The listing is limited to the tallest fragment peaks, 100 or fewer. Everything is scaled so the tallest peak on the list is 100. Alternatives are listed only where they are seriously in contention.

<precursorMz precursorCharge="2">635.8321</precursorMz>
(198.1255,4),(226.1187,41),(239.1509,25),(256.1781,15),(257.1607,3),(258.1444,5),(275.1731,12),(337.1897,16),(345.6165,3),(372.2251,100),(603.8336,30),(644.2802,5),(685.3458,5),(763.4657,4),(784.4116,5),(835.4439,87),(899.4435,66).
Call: VRPGM(ox)QVDPQK (confidence 0.98)
Chemical formula: C53H91N17O17S; Calculated mass: 1269.6500 Da; Error: -0.2 ppm; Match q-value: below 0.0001; Source protein: Resistance-Nodulation-Cell Division (RND) multidrug efflux membrane fusion protein MexE (mexE, Q9I0Y9); Protein positions: 363-373
Peak assignments:
372.2251 y3
835.4439 b8-CH4SO
899.4435 b8
226.1187 int(PQ)
603.8336 parent-CH4SO 2+
239.1509 b2-NH3
256.1781 b2
275.1731 y2
258.1444 y2-NH3
784.4116 b7
685.3458 b6
198.1255 int(PQ-CO)
257.1607 y2-H2O

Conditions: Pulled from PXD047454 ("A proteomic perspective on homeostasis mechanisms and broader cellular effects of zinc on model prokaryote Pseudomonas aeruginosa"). The sample was prepared from Pseudomonas aeruginosa PAO1. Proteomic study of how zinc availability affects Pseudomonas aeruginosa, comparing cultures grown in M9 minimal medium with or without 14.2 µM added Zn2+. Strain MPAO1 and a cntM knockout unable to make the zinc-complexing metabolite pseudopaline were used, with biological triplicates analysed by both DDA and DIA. Proteins were digested with trypsin. The mass spectrometer was Q Exactive.